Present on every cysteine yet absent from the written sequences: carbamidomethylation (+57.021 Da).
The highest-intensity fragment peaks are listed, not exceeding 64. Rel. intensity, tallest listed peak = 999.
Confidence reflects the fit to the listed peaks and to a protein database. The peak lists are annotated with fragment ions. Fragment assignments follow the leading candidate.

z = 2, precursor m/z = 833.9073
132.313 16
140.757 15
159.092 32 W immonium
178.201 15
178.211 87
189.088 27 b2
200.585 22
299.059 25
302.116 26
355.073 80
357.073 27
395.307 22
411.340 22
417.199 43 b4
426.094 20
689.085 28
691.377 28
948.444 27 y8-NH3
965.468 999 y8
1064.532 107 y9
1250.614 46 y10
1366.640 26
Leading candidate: TSLDWVPVSEYNTR
Confidence: 90%
Also possible: n/a
Modified residues: none | Formula: C74H111N19O25 | Calculated mass: 1665.7999 Da | Error: +0.1 ppm | Intensity explained: 74% | Bonds covered: 4 of 13 | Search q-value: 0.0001 | Species: Trichoplusia ni

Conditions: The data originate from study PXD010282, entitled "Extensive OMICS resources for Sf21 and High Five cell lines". The study's record names Spodoptera frugiperda and Trichoplusia ni. The sample: strain: High Five; material: cells; extract: tryptic peptides, high pH reversed-phase prefractionated; method: MaxQuant Andromeda peak list, HCD FTMS. Digestion: trypsin. The software merged each recognised isotope cluster into one peak at charge 1.